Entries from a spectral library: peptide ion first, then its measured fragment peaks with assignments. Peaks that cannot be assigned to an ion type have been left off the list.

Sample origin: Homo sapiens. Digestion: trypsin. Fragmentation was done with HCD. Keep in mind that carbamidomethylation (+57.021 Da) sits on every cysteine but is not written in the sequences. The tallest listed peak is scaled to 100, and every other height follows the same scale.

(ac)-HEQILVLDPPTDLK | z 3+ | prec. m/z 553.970
pk 101.071 16 = Q immonium
pk 110.072 25 = H immonium
pk 129.102 51 = y1-18
pk 130.086 25 = y1-17
pk 147.113 32 = y1
pk 152.082 15 = a1
pk 185.092 13 = int DP-28
pk 213.087 15 = int DP
pk 260.197 21 = y2
pk 314.135 16 = int PTD
pk 411.186 39 = int DPPT
pk 419.165 17 = b3-18
pk 437.177 48 = b3
pk 522.266 14 = a4
pk 532.249 19 = b4-18
pk 550.262 62 = b4
pk 573.327 31 = y5
pk 663.347 44 = b5
pk 670.378 100 = y6
pk 762.423 14 = b6
Estimated confidence: near certain